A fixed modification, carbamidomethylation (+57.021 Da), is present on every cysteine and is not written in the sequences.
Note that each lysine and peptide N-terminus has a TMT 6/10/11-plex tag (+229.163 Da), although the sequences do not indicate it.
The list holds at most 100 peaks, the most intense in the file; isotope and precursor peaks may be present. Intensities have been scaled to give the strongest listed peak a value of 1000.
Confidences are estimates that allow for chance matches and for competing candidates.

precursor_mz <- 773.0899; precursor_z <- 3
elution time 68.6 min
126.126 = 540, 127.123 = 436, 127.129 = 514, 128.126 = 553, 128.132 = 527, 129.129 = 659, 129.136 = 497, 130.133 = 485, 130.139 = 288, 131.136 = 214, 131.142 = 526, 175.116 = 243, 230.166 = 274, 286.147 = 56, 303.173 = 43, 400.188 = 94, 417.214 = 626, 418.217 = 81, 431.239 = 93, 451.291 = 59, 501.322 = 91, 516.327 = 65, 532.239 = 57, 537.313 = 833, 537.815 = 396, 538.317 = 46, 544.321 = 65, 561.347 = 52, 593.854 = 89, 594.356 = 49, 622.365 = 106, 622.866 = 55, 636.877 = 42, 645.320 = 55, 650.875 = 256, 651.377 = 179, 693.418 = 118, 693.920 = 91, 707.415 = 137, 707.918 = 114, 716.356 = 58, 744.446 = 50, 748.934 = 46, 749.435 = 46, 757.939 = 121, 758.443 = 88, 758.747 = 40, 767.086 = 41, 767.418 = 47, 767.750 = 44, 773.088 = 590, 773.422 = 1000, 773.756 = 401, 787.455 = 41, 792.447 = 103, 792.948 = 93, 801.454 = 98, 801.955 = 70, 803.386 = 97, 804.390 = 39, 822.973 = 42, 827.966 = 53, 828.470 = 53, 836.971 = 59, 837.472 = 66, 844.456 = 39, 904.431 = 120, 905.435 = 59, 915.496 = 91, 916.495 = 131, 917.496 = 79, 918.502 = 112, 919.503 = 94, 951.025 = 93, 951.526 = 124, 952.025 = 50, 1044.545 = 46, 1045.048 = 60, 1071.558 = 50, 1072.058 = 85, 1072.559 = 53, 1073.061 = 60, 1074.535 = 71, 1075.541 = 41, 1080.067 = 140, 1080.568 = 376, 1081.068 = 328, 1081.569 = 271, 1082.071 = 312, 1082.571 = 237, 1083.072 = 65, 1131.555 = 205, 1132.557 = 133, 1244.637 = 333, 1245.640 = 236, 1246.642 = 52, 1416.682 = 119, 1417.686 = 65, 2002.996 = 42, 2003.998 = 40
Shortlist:
1. GGSLKGDIGGLTSALDNQR | high, 99%
Error: -14.0 ppm
Matched intensity: 81%
Backbone bonds with an ion: 15 of 18
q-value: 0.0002
Protein's organism: Mus musculus
Precursor neutral mass: 2316.248 Da
Peaks accounted for: 773.422 precursor+++ isotope | 537.313 b7++ | 129.129 reporter ion | 417.214 y3 | 773.088 precursor+++ | 128.126 reporter ion | 126.126 reporter ion | 128.132 reporter ion | 131.142 reporter ion | 127.129 reporter ion | 129.136 reporter ion | 130.133 reporter ion | 127.123 reporter ion | 773.756 precursor+++ 2nd isotope | 537.815 b7++ isotope | 1244.637 y12 | 130.139 reporter ion | 230.166 intact tag | 650.875 b10++ | 175.116 y1 | 1245.640 y12 isotope | 131.136 reporter ion | 1131.555 y11 | 651.377 b10++ isotope | 707.415 b11++ | 1132.557 y11 isotope | 951.526 b16++ isotope | 757.939 b12++ | 904.431 y8 | 1416.682 y14 | 707.918 b11++ isotope | 622.365 b9++ | 792.447 b13-H2O++ | 801.454 b13++ | 803.386 y7 | 400.188 y3-NH3 | 951.025 b16++ | 431.239 b3 | 792.948 b13-H2O++ isotope | 593.854 b8++ | 758.443 b12++ isotope | 418.217 y3 isotope | 1074.535 y10 | 801.955 b13++ isotope | 837.472 b14++ isotope | 544.321 b4 | 1417.686 y14 isotope | 516.327 a4 | 905.435 y8 isotope | 451.291 b5++ | 836.971 b14++ | 716.356 y6 | 532.239 y4 | 286.147 y2-NH3 | 622.866 b9++ isotope | 645.320 y5 | 827.966 b14-H2O++ | 828.470 b14-H2O++ isotope | 1246.642 y12 2nd isotope | 952.025 b16++ 2nd isotope | 594.356 b8++ isotope | 767.418 precursor-H2O+++ isotope | 748.934 b12-H2O++ | 538.317 b7++ 2nd isotope | 749.435 b12-H2O++ isotope | 767.750 precursor-H2O+++ 2nd isotope | 303.173 y2 | 767.086 precursor-H2O+++ | 1075.541 y10 isotope | 804.390 y7 isotope

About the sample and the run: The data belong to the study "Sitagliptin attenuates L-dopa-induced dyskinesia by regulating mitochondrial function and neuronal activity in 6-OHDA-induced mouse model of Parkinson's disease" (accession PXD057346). This one is from Mus musculus. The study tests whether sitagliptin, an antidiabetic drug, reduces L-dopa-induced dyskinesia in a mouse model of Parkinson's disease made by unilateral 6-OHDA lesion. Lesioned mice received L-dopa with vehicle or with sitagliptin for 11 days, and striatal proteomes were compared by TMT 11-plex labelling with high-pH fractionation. Sample conditions: run type: fraction series; material: striatum; mixed conditions: vehicle + L-dopa and sitagliptin + L-dopa; fraction: fraction 11. Proteolytic enzyme: trypsin. MS2 spectra: HCD, acquired on Orbitrap Exploris 240.